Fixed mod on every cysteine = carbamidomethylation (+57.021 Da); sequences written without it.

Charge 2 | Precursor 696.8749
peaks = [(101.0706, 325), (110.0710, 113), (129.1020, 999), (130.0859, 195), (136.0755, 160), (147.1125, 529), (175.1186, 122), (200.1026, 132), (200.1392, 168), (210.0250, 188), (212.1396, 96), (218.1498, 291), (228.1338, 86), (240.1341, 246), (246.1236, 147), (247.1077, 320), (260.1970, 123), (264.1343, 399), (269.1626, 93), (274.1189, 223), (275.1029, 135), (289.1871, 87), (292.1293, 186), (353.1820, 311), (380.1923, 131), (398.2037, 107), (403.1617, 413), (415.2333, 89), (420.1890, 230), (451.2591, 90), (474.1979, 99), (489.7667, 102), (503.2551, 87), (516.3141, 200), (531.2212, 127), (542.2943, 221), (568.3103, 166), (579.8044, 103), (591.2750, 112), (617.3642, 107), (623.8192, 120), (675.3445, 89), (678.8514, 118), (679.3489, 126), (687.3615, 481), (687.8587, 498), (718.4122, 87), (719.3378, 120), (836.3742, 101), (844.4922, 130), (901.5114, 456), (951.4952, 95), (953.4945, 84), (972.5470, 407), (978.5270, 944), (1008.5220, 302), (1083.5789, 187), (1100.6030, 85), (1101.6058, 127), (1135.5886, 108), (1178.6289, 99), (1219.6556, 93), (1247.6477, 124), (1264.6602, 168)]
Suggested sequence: KSAQPYTTQQIK
Reliability: high
Other possibilities: none
Mods: none
Error: -4.0 ppm
Matched intensity: 38%
Bond coverage: 8 of 11
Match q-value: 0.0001
Neutral mass: 1391.735 Da
Order not shown by the fragments: S2-Q4, P5-Y6
Explained peaks:
101.0706 Imm-Q
129.1020 y_1-H2O
130.0859 y_1-NH3
136.0755 Imm-Y
147.1125 y_1
260.1970 y_2
269.1626 b_3-H2O
380.1923 b_7-NH3++
398.2037 b_4-NH3
415.2333 b_4
489.7667 y_8++
503.2551 b_9++
516.3141 y_4
591.2750 internal PYTTQ
617.3642 y_5
623.8192 b_11++
675.3445 b_6
718.4122 y_6
719.3378 internal PYTTQQ
978.5270 y_8
1247.6477 y_11-NH3
1264.6602 y_11
Another precursor seems to contribute: QYQAGAEKLNAAK (2+), giving y_2 218.1498, y_3 289.1871, b_2 292.1293, b_3 420.1890, y_8 844.4922, y_9 901.5114, y_10 972.5470, y_11 1100.6030

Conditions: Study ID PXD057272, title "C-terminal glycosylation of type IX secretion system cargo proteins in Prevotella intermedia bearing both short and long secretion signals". The sample under study is from Prevotella intermedia ATCC 25611 = DSM 20706. Conditions of this sample: strain: ATCC 25611; medium: brain-heart infusion and tryptic soy broth with hemin, vitamin K and cysteine; time: 24 h growth. Digestion protease: trypsin. Acquisition was done on Orbitrap Fusion Lumos.